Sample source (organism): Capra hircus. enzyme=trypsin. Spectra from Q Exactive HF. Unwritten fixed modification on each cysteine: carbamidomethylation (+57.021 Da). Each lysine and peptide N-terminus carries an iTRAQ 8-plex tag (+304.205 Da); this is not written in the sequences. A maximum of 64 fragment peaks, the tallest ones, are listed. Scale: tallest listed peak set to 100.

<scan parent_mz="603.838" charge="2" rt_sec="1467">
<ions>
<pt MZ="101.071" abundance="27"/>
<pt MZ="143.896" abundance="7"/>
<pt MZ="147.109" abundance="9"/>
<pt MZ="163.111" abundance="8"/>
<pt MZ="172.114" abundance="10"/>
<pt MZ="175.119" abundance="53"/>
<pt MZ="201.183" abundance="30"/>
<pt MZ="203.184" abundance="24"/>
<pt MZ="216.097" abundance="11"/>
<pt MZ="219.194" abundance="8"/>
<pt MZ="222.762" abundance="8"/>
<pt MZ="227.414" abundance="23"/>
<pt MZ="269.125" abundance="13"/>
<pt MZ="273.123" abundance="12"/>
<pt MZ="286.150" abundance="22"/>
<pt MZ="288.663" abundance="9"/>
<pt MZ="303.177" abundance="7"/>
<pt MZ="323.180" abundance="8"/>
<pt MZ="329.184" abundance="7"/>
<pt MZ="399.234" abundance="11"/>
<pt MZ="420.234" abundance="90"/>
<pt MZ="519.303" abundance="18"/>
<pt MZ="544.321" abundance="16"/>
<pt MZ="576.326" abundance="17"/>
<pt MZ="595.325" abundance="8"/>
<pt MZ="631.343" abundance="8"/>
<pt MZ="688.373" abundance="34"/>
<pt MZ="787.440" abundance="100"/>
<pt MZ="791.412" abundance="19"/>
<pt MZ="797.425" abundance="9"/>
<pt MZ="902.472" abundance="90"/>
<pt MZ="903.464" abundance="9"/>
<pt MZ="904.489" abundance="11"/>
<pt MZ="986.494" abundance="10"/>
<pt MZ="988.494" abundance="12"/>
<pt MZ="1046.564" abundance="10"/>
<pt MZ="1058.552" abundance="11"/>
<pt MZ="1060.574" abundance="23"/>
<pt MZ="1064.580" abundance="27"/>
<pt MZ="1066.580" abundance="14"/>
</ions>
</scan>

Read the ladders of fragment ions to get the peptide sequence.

The precursor ion (m/z 603.838, charge 2+) has a neutral mass of 1205.661 Da.

y series, reading in from the C-terminus, initial value water plus a proton (19.018):
y1 175.119: +156.101 = R
y2 303.177: +128.058 = Q
y4 544.321: +241.144 = possibly L/I + Q (order not shown)
y5 631.343: +87.022 = S
y6 688.373: +57.030 = G
y7 787.440: +99.067 = V
Intact peptide (MH+) less the final y ion: 419.23 = D with the terminal +304.21

For the b series, read from the N-terminus and start from a proton (1.007):
b1 420.234: +419.227 = D with the terminal +304.21
b2 519.303: +99.069 = V
b3 576.326: +57.023 = G
b5 791.412: +215.086 = possibly N + T, or Q + S (order not shown)
b6 904.489: +113.077 = L/I
Beyond the last b ion, up to the whole peptide (MH+, less water): 284.17 = possibly Q + R (order not shown)

Joining the ladders at b 791.412 and y 544.321: 128.06 = Q

Assigned peptide DVGSQLQR, theoretical mass 1205.667 Da. Telling L from I takes more than these masses.

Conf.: 0.99
Assigned peaks: 101.071 -> imm Q | 175.119 -> y1+ | 216.097 -> internal-SQ | 286.150 -> y2-NH3+ | 303.177 -> y2+ | 399.234 -> y3-NH3+ | 420.234 -> b1+ | 519.303 -> b2+ | 544.321 -> y4+ | 576.326 -> b3+ | 595.325 -> precursor-NH3++ | 631.343 -> y5+ | 688.373 -> y6+ | 787.440 -> y7+ | 791.412 -> b5+ | 904.489 -> b6+